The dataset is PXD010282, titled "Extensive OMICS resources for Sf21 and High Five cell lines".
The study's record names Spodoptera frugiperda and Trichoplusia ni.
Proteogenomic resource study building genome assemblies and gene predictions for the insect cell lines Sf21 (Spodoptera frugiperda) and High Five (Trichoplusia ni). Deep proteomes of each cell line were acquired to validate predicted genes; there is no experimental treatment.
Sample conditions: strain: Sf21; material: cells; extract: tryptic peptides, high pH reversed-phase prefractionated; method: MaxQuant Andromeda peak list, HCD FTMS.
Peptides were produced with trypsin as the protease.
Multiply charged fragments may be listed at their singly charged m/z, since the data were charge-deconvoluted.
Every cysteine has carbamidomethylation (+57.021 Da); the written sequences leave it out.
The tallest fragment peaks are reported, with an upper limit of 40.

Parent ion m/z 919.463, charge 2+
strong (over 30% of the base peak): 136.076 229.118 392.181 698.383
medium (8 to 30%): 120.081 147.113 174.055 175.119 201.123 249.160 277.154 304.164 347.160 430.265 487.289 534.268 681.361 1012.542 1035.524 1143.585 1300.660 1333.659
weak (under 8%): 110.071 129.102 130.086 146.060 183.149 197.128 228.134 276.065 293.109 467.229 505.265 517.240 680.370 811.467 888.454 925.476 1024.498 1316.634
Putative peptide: DLYLW[Trp->Kynurenin]MSNIPNGPSVK (prob. 90%)
Molecular formula: C83H128N20O25S | Backbone bonds with an ion: 10 of 15 | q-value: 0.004 | Neutral mass: 1836.911 Da
Ions assigned: 136.076 is immonium Y, 698.383 is y7, 392.181 is b3, 229.118 is b2, 201.123 is a2, 1012.542 is y10, 487.289 is y5, 1143.585 is y11, 249.160 is int LY-CO, 681.361 is y7-NH3, 147.113 is y1, 430.265 is y4, 1333.659 is y12, 277.154 is int LY, 304.164 is int LW[Trp->Kynurenin], 811.467 is y8, 129.102 is y1-H2O, 505.265 is b4, 130.086 is y1-NH3, 680.370 is y7-H2O, 228.134 is int NI, 1316.634 is y12-NH3, 467.229 is int YLW[Trp->Kynurenin]